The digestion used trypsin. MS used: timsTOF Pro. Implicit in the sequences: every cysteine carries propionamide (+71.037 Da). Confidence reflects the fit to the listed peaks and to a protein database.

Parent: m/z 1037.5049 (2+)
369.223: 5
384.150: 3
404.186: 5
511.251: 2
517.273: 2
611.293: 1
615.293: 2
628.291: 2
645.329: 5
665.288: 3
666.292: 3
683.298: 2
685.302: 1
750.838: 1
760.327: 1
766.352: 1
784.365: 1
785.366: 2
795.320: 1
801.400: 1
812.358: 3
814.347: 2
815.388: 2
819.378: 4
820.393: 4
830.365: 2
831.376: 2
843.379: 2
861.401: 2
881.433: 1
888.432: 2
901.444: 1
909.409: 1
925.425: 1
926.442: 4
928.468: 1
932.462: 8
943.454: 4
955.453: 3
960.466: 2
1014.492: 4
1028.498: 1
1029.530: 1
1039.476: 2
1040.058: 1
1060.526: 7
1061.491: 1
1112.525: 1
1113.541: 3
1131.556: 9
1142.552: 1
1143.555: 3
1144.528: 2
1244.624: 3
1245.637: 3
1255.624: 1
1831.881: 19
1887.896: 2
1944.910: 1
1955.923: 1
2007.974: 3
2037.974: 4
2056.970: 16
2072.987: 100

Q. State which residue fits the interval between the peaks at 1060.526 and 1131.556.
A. Delta = 71.030; match: alanine (A) (residue mass 71.037).

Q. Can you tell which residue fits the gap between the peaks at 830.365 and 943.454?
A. It works out to 113.089, which fits leucine or isoleucine (L/I) (residue mass 113.084).

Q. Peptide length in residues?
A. 18 residues in total.

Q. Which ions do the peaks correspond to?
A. 404.186: y3; 517.273: y4; 645.329: y5; 819.378: y6; 932.462: y7; 1060.526: y8; 1131.556: y9; 1244.624: y10; 1831.881: y16; 511.251: b5; 683.298: b7; 830.365: b8; 943.454: b9; 1014.492: b10; 1142.552: b11; 1255.624: b12; 1113.541: y9-H2O; 665.288: b7-H2O; 812.358: b8-H2O; 925.425: b9-H2O; 926.442: b9-NH3; 1028.498: prec-H2O 2+; 384.150: int(GPND); 1245.637: y10 M+1

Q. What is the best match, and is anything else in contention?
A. EIGPNDGFLAQLCQLNDR
Confidence in the match: 0.99

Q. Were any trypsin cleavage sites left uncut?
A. It has none.

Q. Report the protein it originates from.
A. Dual specificity protein phosphatase 3 (DUSP3, P51452), residues 159 to 176.